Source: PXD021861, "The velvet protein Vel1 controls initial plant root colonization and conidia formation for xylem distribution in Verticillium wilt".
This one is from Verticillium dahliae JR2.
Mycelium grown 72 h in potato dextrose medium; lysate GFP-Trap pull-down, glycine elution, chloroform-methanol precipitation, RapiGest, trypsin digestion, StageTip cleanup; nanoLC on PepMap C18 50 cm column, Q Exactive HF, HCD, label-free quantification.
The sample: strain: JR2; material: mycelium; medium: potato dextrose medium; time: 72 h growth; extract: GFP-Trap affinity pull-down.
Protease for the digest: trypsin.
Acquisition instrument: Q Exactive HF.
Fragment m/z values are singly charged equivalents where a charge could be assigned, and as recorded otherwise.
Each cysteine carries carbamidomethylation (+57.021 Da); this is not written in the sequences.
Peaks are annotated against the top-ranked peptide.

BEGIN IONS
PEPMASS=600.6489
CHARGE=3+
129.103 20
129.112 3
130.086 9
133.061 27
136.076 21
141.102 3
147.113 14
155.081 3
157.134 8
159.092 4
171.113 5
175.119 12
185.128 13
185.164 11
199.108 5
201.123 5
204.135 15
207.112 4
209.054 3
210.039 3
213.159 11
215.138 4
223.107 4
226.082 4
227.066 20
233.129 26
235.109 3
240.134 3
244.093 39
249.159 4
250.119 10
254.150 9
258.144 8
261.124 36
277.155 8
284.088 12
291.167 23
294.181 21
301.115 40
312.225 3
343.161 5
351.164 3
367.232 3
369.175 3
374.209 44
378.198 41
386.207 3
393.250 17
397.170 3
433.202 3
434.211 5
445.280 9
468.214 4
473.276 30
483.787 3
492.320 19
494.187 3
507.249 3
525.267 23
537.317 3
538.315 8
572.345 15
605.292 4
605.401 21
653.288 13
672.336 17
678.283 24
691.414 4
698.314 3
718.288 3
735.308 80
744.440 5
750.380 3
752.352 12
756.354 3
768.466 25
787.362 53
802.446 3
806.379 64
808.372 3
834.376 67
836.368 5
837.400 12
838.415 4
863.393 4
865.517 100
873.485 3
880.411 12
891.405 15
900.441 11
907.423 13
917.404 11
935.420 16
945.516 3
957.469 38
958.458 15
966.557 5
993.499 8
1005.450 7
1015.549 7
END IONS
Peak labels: y_1 147.113, y_2 294.181, y_3 393.250, y_4 492.320, y_5 605.401, y_6 768.466, y_7 865.517, y_8 966.557, y_8++ 483.787, b_3 434.211, b_5 678.283, b_6 735.308, b_7 834.376, b_8 935.420, b_8++ 468.214, y_1-H2O 129.103, y_1-NH3 130.086, y_2-NH3 277.155, b_6-NH3 718.288, b_8-H2O 917.404, a_2 250.119, a_7 806.379, a_8 907.423, int GVT-H2O 240.134, int GVT 258.144, int IVV 312.225, int PYI 374.209, int PYIV 473.276, int PYIVV 572.345, immonium R 129.112, immonium Y 136.076
ID: NYREDGVTPYIVVFK [0.99]
Theoretical neutral mass: 1798.9254 Da
Explained intensity: 48%
Bonds covered: 11 of 14
From protein: Translationally-controlled tumor protein homolog (BJF96_g3168, A0A2J8C9B1)
Location: 148-162
Precursor neutral mass: 1798.925 Da